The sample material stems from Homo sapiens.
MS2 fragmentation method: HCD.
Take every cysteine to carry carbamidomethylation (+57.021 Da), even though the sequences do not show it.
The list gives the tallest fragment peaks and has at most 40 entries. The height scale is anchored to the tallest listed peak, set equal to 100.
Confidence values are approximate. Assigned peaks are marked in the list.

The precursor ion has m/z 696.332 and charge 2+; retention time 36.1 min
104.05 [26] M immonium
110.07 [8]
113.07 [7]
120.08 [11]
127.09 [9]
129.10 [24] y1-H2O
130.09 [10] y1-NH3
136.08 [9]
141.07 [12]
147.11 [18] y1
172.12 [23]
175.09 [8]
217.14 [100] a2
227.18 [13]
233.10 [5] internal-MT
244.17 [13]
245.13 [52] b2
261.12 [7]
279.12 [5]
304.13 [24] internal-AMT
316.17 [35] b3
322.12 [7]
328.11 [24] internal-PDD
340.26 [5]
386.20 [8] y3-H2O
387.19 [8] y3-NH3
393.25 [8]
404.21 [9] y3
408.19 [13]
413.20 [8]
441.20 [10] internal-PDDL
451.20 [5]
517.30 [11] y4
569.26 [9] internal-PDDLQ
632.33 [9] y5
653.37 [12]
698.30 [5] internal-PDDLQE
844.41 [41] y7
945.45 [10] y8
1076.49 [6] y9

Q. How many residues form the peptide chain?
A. It has 12 residues.

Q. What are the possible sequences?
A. MLAMTPDDLQEK [firm]

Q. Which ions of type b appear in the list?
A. b2 and b3.